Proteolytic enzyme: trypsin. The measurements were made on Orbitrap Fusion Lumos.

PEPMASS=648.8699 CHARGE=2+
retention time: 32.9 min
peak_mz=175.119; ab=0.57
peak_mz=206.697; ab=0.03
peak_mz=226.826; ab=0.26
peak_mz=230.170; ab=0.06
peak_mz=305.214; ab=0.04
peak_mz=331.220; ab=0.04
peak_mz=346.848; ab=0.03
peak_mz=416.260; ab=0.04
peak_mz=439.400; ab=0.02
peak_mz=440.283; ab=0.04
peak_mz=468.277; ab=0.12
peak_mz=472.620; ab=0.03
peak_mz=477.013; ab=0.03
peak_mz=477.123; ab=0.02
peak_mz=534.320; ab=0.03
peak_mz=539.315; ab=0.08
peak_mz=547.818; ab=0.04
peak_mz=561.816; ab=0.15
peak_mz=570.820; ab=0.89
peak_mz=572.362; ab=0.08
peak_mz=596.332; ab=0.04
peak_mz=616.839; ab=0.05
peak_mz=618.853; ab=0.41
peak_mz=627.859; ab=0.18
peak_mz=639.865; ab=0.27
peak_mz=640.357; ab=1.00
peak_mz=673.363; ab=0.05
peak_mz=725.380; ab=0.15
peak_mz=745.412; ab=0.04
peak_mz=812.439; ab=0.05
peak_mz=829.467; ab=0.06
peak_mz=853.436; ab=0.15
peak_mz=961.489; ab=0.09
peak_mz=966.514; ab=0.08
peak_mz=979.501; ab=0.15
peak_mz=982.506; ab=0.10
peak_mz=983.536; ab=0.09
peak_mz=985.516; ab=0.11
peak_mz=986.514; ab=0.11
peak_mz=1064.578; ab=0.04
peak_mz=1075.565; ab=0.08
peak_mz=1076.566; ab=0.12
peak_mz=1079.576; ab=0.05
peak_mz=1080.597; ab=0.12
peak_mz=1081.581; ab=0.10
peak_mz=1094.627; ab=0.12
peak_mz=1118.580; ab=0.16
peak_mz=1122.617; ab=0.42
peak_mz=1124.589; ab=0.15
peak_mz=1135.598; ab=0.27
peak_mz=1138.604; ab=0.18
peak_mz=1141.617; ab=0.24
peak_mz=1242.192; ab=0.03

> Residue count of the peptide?
8 amino acid residues.

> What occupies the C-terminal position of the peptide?
Arginine, written R.

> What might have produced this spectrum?
#1 [+304.2071]-YAGEQIRR - 0.99

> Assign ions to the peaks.
175.12 y1, 331.22 y2, 572.36 y4, 829.47 y7, 468.28 b1, 539.32 b2, 596.33 b3, 725.38 b4, 853.44 b5, 966.51 b6, 1122.62 b7, 561.82 b7++, 812.44 y7-NH3, 440.28 a1, 1094.63 a7, 639.87 p-H2O++, 640.36 p-NH3++, 305.21 whole tag

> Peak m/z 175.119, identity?
Peak m/z 175.119 -> y1: the last residue (R), charge 1+.

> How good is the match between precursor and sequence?
-1.4 ppm, based on a calculated m/z of 648.8708.

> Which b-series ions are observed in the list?
b1, b2, b3, b4, b5, b6 and b7.